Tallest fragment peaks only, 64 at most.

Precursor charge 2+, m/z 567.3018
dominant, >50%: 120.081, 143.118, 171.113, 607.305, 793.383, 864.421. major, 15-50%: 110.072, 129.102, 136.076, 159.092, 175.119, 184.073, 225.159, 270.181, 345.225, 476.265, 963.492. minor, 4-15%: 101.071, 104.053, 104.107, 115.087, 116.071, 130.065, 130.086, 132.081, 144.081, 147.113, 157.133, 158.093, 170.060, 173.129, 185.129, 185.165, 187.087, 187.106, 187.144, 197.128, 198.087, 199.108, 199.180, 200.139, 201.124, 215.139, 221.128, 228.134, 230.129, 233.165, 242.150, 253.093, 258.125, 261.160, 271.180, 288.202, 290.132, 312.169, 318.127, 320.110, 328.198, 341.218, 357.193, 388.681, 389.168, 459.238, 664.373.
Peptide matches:
#1 GLVAWMMGIR (prob. 99%)
Modifications: none
Molecular formula: C51H84N14O11S2
Theoretical neutral mass: 1132.5885 Da
Mass error: +0.4 ppm
Share of listed intensity explained: 60%
Bond coverage: 8 of 9
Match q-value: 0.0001
From protein: DUF1776-domain-containing protein (NCU08354, Q7SGR1)
Order not shown by the fragments: G1-L2
Matched peaks:
ion	m/z
imm(M)	104.05
a2	143.12
y1-NH3	158.09
imm(W)	159.09
b2	171.11
y1	175.12
internal AW-CO	230.13
internal AW	258.13
b3	270.18
y2	288.20
internal WM-CO	290.13
internal WM	318.13
internal MMG	320.11
y3-NH3	328.20
b4	341.22
y3	345.23
internal VAW	357.19
y6-NH3^2	388.68
y4-NH3	459.24
y4	476.27
y5	607.31
y6	793.38
y7	864.42
y8	963.49

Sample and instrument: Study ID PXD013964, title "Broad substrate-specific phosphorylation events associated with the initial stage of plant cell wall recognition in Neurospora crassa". Organism(s): Neurospora crassa. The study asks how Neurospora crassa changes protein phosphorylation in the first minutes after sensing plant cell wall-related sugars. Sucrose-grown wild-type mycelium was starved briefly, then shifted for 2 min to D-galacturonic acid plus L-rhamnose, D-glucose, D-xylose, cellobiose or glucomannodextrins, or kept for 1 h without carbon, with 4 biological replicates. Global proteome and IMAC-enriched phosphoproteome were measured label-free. Sample details: strain: FGSC 2489; genotype: wild type; medium: Vogel's salts, pre-grown on 2% sucrose; treatment: glucomannodextrins; dose: 2 mM; time: 2 minute. Digestion of the proteins employed trypsin. Measured on Q Exactive.